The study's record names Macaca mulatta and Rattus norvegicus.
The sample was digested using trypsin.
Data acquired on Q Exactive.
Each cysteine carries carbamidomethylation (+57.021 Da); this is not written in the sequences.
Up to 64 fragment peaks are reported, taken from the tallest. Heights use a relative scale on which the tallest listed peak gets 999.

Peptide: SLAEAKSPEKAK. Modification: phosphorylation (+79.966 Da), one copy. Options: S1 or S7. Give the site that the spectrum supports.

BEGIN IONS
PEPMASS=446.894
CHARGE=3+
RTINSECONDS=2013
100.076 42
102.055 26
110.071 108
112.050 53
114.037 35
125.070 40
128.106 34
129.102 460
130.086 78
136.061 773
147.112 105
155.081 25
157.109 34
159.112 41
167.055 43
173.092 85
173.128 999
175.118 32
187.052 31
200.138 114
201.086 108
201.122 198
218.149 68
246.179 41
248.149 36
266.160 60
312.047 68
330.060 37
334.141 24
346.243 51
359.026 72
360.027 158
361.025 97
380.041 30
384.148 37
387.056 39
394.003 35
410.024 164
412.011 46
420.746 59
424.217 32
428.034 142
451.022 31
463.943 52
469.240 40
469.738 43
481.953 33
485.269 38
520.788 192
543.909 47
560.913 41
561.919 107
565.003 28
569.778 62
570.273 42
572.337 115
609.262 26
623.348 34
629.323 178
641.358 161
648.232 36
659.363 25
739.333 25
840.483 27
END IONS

The observation of y8++ at 469.738, y10++ at 569.778 and y6 at 739.333 is consistent with S7 and inconsistent with S1. The modification is assigned to S7: SLAEAKS(ph)PEKAK.

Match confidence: firm
Fragment assignments:
m/z 102.06: immonium E
m/z 129.10: y1-H2O
m/z 130.09: y1-NH3
m/z 147.11: y1
m/z 173.13: a2
m/z 200.14: y2-H2O
m/z 201.12: b2
m/z 218.15: y2
m/z 346.24: y3
m/z 420.75: y8-H3PO4++
m/z 469.74: y8++
m/z 485.27: y9-H3PO4++
m/z 520.79: y10-H3PO4++
m/z 569.78: y10++
m/z 572.34: y5
m/z 641.36: y6-H3PO4
m/z 739.33: y6
m/z 840.48: y8-H3PO4